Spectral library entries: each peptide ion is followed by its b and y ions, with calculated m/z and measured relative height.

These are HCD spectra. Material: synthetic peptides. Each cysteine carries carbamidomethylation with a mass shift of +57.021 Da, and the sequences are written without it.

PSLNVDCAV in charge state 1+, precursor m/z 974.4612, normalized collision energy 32
185.092 <230> [b2]
298.176 <240> [b3]
412.219 <999> [b4]
464.181 <40> [y4]
511.287 <539> [b5]
626.314 <460> [b6]
677.292 <30> [y6]
786.345 <100> [b7]
790.376 <20> [y7]
857.382 <80> [b8]

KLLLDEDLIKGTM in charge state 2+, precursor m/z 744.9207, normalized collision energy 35
150.058 <182> [y1]
242.186 <318> [b2]
251.106 <114> [y2]
355.270 <272> [b3]
436.222 <999> [y4]
468.354 <204> [b4]
549.307 <136> [y5]
583.381 <114> [b5]
619.871 <68> [b11++]
662.391 <68> [y6]
670.395 <45> [b12++]
712.424 <68> [b6]
777.417 <68> [y7]
827.451 <386> [b7]
906.460 <68> [y8]
940.535 <522> [b8]
1021.487 <114> [y9]
1053.619 <341> [b9]
1134.571 <114> [y10]
1247.655 <91> [y11]
1360.739 <45> [y12]

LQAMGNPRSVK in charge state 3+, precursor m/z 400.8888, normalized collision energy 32
147.113 <210> [y1]
242.150 <230> [b2]
246.181 <30> [y2]
293.687 <70> [y5++]
313.187 <40> [b3]
333.213 <30> [y3]
350.709 <60> [y6++]
379.219 <250> [y7++]
444.740 <340> [y8++]
480.258 <260> [y9++]
489.314 <20> [y4]
527.777 <20> [b10++]
544.287 <20> [y10++]
586.367 <639> [y5]
700.410 <140> [y6]
757.432 <999> [y7]
888.472 <210> [y8]
959.509 <40> [y9]

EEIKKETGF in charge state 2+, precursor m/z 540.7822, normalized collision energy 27
166.086 <400> [y1]
223.108 <440> [y2]
259.092 <869> [b2]
324.155 <170> [y3]
355.198 <90> [y6++]
372.177 <100> [b3]
411.740 <999> [y7++]
429.732 <50> [b7++]
453.198 <40> [y4]
458.243 <440> [b8++]
476.261 <390> [y8++]
500.271 <30> [b4]
581.293 <689> [y5]
628.366 <60> [b5]
709.388 <949> [y6]
757.409 <170> [b6]
822.472 <939> [y7]
858.457 <140> [b7]
915.478 <130> [b8]
951.515 <30> [y8]

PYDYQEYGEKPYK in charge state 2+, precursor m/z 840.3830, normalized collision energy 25
147.113 <110> [y1]
261.123 <390> [b2]
310.176 <70> [y2]
376.150 <859> [b3]
407.229 <999> [y3]
535.324 <390> [y4]
539.214 <260> [b4]
652.812 <150> [y10++]
664.366 <40> [y5]
667.272 <300> [b5]
710.325 <689> [y11++]
721.388 <430> [y6]
767.330 <110> [b12++]
791.857 <539> [y12++]
796.315 <470> [b6]
884.451 <579> [y7]
959.378 <220> [b7]
1013.494 <500> [y8]
1016.400 <40> [b8]
1141.552 <390> [y9]
1145.442 <350> [b9]
1273.537 <450> [b10]
1304.616 <509> [y10]
1370.590 <40> [b11]
1419.643 <769> [y11]
1533.653 <110> [b12]
1582.706 <160> [y12]

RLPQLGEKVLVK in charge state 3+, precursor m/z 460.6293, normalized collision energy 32
147.113 <400> [y1]
184.126 <20> [b3++]
246.181 <120> [y2]
248.156 <100> [b4++]
270.192 <509> [b2]
293.718 <20> [y5++]
304.698 <10> [b5++]
333.208 <30> [b6++]
359.265 <130> [y3]
367.245 <60> [b3]
386.750 <80> [y7++]
443.292 <40> [y8++]
458.334 <130> [y4]
461.777 <20> [b8++]
495.304 <999> [b4]
511.311 <420> [b9++]
555.848 <10> [y10++]
567.853 <210> [b10++]
586.429 <110> [y5]
608.388 <170> [b5]
617.388 <40> [b11++]
665.409 <150> [b6]
715.471 <80> [y6]
772.493 <400> [y7]
794.452 <360> [b7]
885.577 <120> [y8]
922.547 <130> [b8]
1021.615 <50> [b9]

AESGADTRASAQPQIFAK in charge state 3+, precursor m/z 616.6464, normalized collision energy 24
201.087 <360> [b2]
288.119 <50> [b3]
352.211 <60> [y6++]
365.218 <20> [y3]
416.178 <10> [b5]
473.715 <10> [b10++]
573.263 <30> [b12++]
659.367 <90> [y12++]
703.414 <160> [y6]
716.881 <100> [y13++]
752.399 <60> [y14++]
780.910 <190> [y15++]
824.426 <999> [y16++]
888.947 <20> [y17++]
946.422 <10> [b10]

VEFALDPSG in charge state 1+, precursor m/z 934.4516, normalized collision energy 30
163.071 <60> [y2]
229.118 <879> [b2]
260.124 <909> [y3]
375.151 <250> [y4]
376.187 <769> [b3]
447.224 <999> [b4]
559.272 <20> [y6]
560.308 <60> [b5]
675.335 <100> [b6]

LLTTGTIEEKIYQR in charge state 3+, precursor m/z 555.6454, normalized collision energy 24
227.175 <130> [b2]
328.223 <20> [b3]
466.241 <10> [y3]
590.322 <10> [y9++]
618.833 <100> [y10++]
669.357 <140> [y11++]
719.880 <999> [y12++]
776.422 <120> [y13++]
965.505 <10> [y7]

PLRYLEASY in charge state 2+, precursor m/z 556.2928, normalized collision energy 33
182.081 <999> [y1]
211.144 <20> [b2]
269.113 <569> [y2]
322.200 <60> [b5++]
340.150 <30> [y3]
367.245 <90> [b3]
386.721 <230> [b6++]
422.240 <220> [b7++]
465.756 <60> [b8++]
530.309 <70> [b4]
643.393 <140> [b5]
772.435 <779> [b6]
843.472 <609> [b7]
901.441 <70> [y7]
930.504 <380> [b8]
1014.525 <60> [y8]

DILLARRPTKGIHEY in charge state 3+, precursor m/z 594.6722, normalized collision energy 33
182.081 <676> [y1]
229.118 <382> [b2]
311.124 <118> [y2]
342.202 <147> [b3]
419.767 <294> [b7++]
448.183 <235> [y3]
582.864 <59> [b10++]
611.375 <176> [b11++]
667.917 <206> [b12++]
720.907 <29> [y12++]
736.446 <999> [b13++]
777.449 <118> [y13++]
800.968 <147> [b14++]